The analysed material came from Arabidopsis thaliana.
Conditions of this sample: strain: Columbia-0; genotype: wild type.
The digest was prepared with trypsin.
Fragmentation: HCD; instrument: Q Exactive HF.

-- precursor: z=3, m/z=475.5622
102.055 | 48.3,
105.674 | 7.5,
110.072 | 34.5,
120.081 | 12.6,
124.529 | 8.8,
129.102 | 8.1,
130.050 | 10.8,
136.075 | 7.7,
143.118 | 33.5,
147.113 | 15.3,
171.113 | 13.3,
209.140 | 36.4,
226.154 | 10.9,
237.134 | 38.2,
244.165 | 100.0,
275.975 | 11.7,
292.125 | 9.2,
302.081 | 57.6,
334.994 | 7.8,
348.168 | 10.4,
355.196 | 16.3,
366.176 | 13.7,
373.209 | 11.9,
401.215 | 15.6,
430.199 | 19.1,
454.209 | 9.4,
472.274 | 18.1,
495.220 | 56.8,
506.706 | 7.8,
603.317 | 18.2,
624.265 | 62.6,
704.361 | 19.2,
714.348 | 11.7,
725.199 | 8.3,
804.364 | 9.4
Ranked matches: {"HVEEEPTMVEPK": "99%"}
Modified residues: none
Explained intensity: 68%
Backbone bonds with an ion: 10 of 11
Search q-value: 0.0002
Neutral mass: 1423.665 Da
Stretches of unproven order: H1-V2
Fragment ions:
- 102.055: imm. E
- 110.072: imm. H
- 129.102: y1-H2O+
- 147.113: y1+
- 209.140: a2+
- 226.154: y2-H2O+
- 237.134: b2+
- 244.165: y2+
- 348.168: b3-H2O+
- 355.196: y3-H2O+
- 366.176: b3+
- 373.209: y3+
- 401.215: y7++
- 472.274: y4+
- 495.220: b4+
- 603.317: y5+
- 624.265: b5+
- 704.361: y6+